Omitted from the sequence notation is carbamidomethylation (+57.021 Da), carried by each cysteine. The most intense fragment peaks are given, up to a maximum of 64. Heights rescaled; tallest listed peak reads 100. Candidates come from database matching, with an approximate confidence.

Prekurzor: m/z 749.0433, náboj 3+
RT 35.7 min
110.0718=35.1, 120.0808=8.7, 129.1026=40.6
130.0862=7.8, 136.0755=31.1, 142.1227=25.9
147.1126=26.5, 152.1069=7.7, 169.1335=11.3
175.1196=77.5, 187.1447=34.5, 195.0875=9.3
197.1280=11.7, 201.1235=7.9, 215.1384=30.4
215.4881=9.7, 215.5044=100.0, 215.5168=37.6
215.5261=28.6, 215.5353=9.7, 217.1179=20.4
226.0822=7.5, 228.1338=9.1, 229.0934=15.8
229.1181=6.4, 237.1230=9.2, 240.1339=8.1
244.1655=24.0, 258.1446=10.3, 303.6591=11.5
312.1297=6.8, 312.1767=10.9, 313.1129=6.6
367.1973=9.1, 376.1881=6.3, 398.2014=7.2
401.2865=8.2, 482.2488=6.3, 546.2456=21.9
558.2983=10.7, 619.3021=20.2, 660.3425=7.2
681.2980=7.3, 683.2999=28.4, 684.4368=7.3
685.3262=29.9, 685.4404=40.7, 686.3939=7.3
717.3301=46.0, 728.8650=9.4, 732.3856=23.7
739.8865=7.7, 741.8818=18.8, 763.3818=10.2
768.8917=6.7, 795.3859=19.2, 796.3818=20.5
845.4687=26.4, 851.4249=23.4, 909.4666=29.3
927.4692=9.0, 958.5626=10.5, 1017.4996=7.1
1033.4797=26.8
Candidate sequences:
* LTNNTLDQEGHIILHSM(ox)HR (confidence 0.90)
Molecular formula: C94H153N31O31S
Calculated mass: 2244.1069 Da
Intensity explained: 34%
Bonds covered: 8 of 18
What each peak is: immonium H 110.0718; y1 175.1196; a2 187.1447; b2-H2O 197.1280; b2 215.1384; y2 312.1767; y4-CH4SO 482.2488; y4 546.2456; y5-CH4SO 619.3021; y5 683.2999; y12-NH3^2+ 728.8650; y6-CH4SO 732.3856; y6 796.3818; y7-CH4SO 845.4687; y14^2+ 851.4249; y7 909.4666

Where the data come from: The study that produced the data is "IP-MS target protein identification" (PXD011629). Sample conditions: material: SDS-PAGE gel band of immunoprecipitate; treatment: immunoprecipitation with monoclonal antibody; extract: antibody pull-down, in-gel digest. The proteins underwent trypsin digestion. The experiment used HCD for fragmentation.